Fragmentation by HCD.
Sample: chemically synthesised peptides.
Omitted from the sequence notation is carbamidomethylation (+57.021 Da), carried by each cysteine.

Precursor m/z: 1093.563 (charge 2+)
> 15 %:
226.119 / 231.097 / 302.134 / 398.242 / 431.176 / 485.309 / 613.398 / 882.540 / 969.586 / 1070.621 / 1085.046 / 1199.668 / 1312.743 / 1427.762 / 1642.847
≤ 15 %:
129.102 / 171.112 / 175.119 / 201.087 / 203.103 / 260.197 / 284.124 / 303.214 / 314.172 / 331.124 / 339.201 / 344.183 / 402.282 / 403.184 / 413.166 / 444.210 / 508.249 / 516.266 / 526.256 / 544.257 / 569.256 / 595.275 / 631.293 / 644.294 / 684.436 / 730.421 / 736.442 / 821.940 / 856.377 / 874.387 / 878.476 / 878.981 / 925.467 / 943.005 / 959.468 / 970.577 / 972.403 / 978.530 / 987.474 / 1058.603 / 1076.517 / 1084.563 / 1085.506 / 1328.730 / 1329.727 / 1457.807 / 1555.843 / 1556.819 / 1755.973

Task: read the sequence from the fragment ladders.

Precursor: m/z 1093.563; charge: 2+; neutral mass: 2185.111 Da.

y fragments, read from the C-terminus, starting with one water and one proton (19.018):
y2 260.197: +241.179 = possibly K + L/I
y4 485.309: +225.112 = possibly P + Q
y5 613.398: +128.089 = K
y6 684.436: +71.038 = A
y8 882.540: +198.104 = possibly P + T
y9 969.586: +87.046 = S
y10 1070.621: +101.035 = T
y11 1199.668: +129.047 = E
y12 1312.743: +113.075 = L/I
y13 1427.762: +115.019 = D
y15 1642.847: +215.085 = possibly N + T, or Q + S
Interval from the last y ion to the full peptide (MH+): 543.27 = an open gap

b series (read from the N-terminus; start 1.007, a proton):
b2 231.097: +230.090 = possibly E + T, or M + V
b3 302.134: +71.037 = A
b4 431.176: +129.042 = E
b5 544.257: +113.081 = L/I
b6 631.293: +87.036 = S
b8 874.387: +243.094 = possibly D + Q, or E + N, or G + W
b9 987.474: +113.087 = L/I

The complement of y 1427.762 lies 128.07 from b 631.293: Q

Partial sequence: [230.090 Da]AELSQDLETS[198.104 Da]AK[225.112 Da][241.179 Da]. Each L may be isoleucine.

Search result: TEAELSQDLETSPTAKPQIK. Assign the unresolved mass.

TE weighs 230.090, for the gap of 230.090.
PT weighs 198.100, for the gap of 198.104.
PQ weighs 225.111, for the gap of 225.112.
IK weighs 241.179, for the gap of 241.179.
Its calculated mass is 2185.111 Da, and the precursor gives 2185.111.

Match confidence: confident, 99%
Peak annotations:
m/z 260.197: y2
m/z 485.309: y4
m/z 613.398: y5
m/z 684.436: y6
m/z 882.540: y8
m/z 969.586: y9
m/z 1070.621: y10
m/z 1199.668: y11
m/z 1312.743: y12
m/z 1427.762: y13
m/z 1555.843: y14
m/z 1642.847: y15
m/z 821.940: y15++
m/z 1755.973: y16
m/z 878.476: y16++
m/z 943.005: y17++
m/z 978.530: y18++
m/z 231.097: b2
m/z 302.134: b3
m/z 431.176: b4
m/z 544.257: b5
m/z 631.293: b6
m/z 874.387: b8
m/z 987.474: b9
m/z 129.102: y1-H2O
m/z 284.124: b3-H2O
m/z 413.166: b4-H2O
m/z 526.256: b5-H2O
m/z 856.377: b8-H2O
m/z 203.103: a2
m/z 403.184: a4
m/z 516.266: a5
m/z 959.468: a9
m/z 1084.563: prec-H2O++
m/z 1085.046: prec-NH3++
m/z 201.087: int. EA
m/z 226.119: int. PQ
m/z 314.172: int. AEL
m/z 331.124: int. SQD
m/z 339.201: int. PQI
m/z 344.183: int. LET
m/z 398.242: int. PTAK
m/z 444.210: int. LSQD
m/z 878.981: y16++ 13C